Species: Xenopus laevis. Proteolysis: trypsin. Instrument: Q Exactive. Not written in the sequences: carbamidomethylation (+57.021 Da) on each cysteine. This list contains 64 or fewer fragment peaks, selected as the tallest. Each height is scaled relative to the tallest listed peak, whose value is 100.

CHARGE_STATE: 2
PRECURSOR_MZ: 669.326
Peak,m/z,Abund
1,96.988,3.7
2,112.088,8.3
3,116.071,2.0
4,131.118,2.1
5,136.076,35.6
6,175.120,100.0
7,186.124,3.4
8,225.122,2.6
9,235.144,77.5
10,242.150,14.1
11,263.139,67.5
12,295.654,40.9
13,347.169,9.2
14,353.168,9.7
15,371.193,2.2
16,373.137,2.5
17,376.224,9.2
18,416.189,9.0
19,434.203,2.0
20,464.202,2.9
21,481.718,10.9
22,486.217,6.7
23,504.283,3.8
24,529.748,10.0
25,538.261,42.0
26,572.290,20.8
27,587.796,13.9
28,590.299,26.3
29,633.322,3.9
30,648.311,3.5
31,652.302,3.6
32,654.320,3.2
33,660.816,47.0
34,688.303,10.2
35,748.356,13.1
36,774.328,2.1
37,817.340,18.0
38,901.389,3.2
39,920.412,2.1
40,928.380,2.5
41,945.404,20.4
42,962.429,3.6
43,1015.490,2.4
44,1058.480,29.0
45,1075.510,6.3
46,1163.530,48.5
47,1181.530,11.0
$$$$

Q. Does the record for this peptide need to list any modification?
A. No, there is none to report.

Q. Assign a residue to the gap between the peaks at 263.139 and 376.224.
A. Taking the difference yields 113.085, in agreement with leucine or isoleucine (L/I), residue mass 113.084.

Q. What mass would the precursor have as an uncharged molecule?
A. With 1.00728 as the proton mass, (m/z − 1.00728) × 2 = 1336.637 Da.

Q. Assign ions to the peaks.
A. 175.120 (y1), 235.144 (a2), 263.139 (b2), 1163.530 (b10), 660.816 (prec-NH3^2), 538.261 (y9^2), 295.654 (y5^2), 136.076 (imm(Y)), 1058.480 (y9-NH3), 590.299 (y5), 572.290 (y5-H2O), 945.404 (y8-NH3), 817.340 (y7-NH3), 242.150 (internal LQ), 587.796 (y10^2), 748.356 (b6), 481.718 (y8^2), 688.303 (y6-NH3), 529.748 (y9-NH3^2), 353.168 (y6^2), 347.169 (y3), 376.224 (b3), 416.189 (internal DSRG), 112.088 (imm(R-NH3)), 486.217 (internal LQED), 1075.510 (y9), 633.322 (b5), 504.283 (b4), 962.429 (y8), 373.137 (internal QED), 371.193 (internal LQE)

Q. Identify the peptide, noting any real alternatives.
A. YVLQEDSRGDR
Confidence: 0.99

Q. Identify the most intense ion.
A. The ion at m/z 175.120 is y1, corresponding to the last residue (R), charge 1+.

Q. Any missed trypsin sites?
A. 1 (after R8).

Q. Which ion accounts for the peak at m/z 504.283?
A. m/z 504.283 is labelled b4, which refers to the first 4 residues (YVLQ), charge 1+.

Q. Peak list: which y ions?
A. y1, y3, y5, y6, y8, y9 and y10.